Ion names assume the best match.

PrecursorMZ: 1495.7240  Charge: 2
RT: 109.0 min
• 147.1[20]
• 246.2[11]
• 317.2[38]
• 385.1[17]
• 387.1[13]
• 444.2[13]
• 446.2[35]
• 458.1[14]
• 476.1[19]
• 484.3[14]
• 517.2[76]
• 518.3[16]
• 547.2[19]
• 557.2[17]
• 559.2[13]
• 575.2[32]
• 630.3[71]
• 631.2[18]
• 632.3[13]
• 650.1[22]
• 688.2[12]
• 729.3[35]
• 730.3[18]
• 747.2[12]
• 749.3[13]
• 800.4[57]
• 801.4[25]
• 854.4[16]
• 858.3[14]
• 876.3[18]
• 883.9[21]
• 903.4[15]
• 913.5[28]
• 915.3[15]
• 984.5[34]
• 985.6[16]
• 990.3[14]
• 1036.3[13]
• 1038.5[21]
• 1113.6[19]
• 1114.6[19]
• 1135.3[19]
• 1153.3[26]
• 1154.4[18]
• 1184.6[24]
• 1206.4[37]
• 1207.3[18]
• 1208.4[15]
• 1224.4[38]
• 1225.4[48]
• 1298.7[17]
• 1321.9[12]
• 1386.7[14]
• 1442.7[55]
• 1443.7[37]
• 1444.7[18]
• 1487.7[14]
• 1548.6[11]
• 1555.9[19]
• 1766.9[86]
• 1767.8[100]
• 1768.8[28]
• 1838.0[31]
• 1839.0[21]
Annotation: {"147.1": "y1 +K", "246.2": "y2 +V", "317.2": "y3 +A", "446.2": "y4 +E", "517.2": "y5 +A", "630.3": "y6 +I", "729.3": "y7 +V", "800.4": "y8 +A", "913.5": "y9 +L", "984.5": "y10 +A", "1113.6": "y11 +E", "1184.6": "y12 +A", "1298.7": "y13 +N", "1442.7": "y15 +GS", "1555.9": "y16 +L", "1766.9": "y18 +PN", "883.9": "y18(2+)", "1838.0": "y19 +A", "476.1": "b5", "575.2": "b6 +V", "747.2": "b8 +GD", "876.3": "b9 +E", "990.3": "b11 +GG", "1153.3": "b12 +Y", "1224.4": "b13 +A", "1548.6": "b16 +PNL", "387.1": "b4-18", "458.1": "b5-18", "557.2": "b6-18", "858.3": "b9-18", "915.3": "b10-18", "1135.3": "b12-18", "1206.4": "b13-18", "547.2": "a6", "1487.7": "precursor-17(2+)", "518.3": "y5+i", "631.2": "y6+i", "801.4": "y8+i", "985.6": "y10+i", "1154.4": "b12+i", "1443.7": "y15+i", "1767.8": "y18+i", "1839.0": "y19+i"}
Peptide call: GMN[Deamidated]TAVGDEGGYAPNLGSNAEALAVIAEAVK - 90%
Mods: deamidation on N3; Elemental formula: C127H204N34O47S; Theoretical neutral mass: 2989.4339 Da; Explained intensity: 77%; Backbone bonds with an ion: 22 of 30; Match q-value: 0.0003; Observed mass: 2989.433 Da; Order not shown by the fragments: G1-A5, G7-D8, P14-N15, G17-S18

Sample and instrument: Digestion protease: trypsin. The mass spectrometer used was Orbitrap Fusion, with HCD as the fragmentation method. Expect fragment mass errors of up to 0.5 m/z.